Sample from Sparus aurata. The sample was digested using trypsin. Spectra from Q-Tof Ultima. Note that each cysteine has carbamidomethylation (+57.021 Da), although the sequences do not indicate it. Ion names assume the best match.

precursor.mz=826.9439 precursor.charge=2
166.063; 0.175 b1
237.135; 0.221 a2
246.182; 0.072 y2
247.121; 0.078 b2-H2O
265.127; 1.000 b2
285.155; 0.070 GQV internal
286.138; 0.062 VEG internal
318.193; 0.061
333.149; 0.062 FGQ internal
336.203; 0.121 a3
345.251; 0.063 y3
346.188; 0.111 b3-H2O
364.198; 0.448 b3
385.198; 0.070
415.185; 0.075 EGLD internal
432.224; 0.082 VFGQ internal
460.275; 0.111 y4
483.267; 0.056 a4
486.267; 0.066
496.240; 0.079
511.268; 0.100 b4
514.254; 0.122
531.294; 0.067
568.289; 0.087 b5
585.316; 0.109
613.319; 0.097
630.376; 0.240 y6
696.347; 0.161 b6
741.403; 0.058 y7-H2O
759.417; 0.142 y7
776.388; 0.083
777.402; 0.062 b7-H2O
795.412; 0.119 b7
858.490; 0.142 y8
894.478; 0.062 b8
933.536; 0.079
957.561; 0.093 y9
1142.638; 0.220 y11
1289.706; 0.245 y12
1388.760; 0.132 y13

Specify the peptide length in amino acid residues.
A total of 15 residues.

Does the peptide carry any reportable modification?
Yes: formylation on the N-terminus.

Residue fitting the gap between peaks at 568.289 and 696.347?
The gap comes to 128.058. The residue that fits is glutamine (Q), residue mass 128.059.

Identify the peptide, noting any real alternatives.
- (+27.99)-HVVFGQVVEGLDVVK (0.90)